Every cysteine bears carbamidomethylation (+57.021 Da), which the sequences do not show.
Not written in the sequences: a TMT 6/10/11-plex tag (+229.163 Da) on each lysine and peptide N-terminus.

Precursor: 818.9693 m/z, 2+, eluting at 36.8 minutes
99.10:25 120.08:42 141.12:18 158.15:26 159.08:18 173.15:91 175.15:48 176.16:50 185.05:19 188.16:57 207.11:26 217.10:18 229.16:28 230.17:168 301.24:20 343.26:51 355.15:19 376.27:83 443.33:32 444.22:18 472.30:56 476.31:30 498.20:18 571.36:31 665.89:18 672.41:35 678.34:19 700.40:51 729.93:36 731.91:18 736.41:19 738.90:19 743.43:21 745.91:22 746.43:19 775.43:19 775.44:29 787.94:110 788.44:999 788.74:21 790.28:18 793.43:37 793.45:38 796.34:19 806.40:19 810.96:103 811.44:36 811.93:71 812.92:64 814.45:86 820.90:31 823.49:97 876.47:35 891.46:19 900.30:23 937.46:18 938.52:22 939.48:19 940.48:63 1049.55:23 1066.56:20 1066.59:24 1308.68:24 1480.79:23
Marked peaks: 376.27 = y1 +K | 823.49 = y5 | 938.52 = y6 +D | 1066.56 = y7 +Q | 1308.68 = y9 +LE | 571.36 = b3 +VLE | 814.45 = b5 +QD | 1049.55 = y7-NH3 | 301.24 = a1 | 120.08 = Imm-F | 230.17 = tag ion
Peptide call: VLEQDSFNVK
Confidence: 0.90
Mods: only the fixed ones
Chemical formula: C68[13C]8H123N15[15N]2O22
Mass error: +0.2 ppm
Cleavages seen: 5 of 9
Observed mass: 1635.924 Da

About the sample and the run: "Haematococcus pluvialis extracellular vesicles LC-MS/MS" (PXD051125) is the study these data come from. Conditions of this sample: organism: Haematococcus pluvialis; material: extracellular vesicles from culture medium; treatment: high light (350 µmol/m2/s) and sodium acetate (45 mM) stress; extract: exosome protein extraction kit, tryptic peptides; method: TMT labelling, HPLC fractionation, LC-MS/MS. The enzyme used for digestion was trypsin.